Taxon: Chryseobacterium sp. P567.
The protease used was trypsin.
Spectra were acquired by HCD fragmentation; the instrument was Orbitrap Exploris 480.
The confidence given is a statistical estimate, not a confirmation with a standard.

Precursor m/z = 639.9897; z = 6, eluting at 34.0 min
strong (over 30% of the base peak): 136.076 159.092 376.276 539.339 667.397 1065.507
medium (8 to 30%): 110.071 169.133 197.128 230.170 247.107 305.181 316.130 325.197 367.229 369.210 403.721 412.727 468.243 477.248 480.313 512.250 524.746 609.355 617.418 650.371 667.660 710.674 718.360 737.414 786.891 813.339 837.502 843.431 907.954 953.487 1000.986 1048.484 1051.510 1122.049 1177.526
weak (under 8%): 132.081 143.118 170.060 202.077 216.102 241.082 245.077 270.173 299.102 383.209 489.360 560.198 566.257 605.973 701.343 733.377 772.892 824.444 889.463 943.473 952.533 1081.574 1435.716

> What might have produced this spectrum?
(+229.16)-HLEQSEPTFHHIEADEIPVWEEDGIQYK(+229.16) [almost certain]

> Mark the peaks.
{"y1": 376.276, "y2": 539.339, "y2(2+)": 270.173, "y3": 667.397, "y5": 837.502, "y6": 952.533, "y7": 1081.574, "b1": 367.229, "b2": 480.313, "b3": 609.355, "b3(2+)": 305.181, "b4": 737.414, "b4(2+)": 369.210, "b5": 824.444, "b5(2+)": 412.727, "b6": 953.487, "b6(2+)": 477.248, "b10": 1435.716, "b10(2+)": 718.360, "b11(2+)": 786.891, "b12(2+)": 843.431, "b13(2+)": 907.954, "b14(2+)": 943.473, "b15(2+)": 1000.986, "b15(3+)": 667.660, "b16(2+)": 1065.507, "b16(3+)": 710.674, "b17(2+)": 1122.049, "y3-NH3": 650.371, "b5-H2O(2+)": 403.721, "b6-H2O(2+)": 468.243, "internal-PV-CO": 169.133, "internal-PV": 197.128, "internal-DE": 245.077, "internal-WE": 316.130, "internal-PVW": 383.209, "internal-PVWE": 512.250, "internal-WEED": 560.198, "internal-PTFHHI": 733.377, "imm. H": 110.071, "imm. Y": 136.076, "imm. W": 159.092, "intact tag": 230.170}

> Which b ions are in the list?
b1, b2, b3, b4, b5, b6, b10, b11, b12, b13, b14, b15, b16 and b17.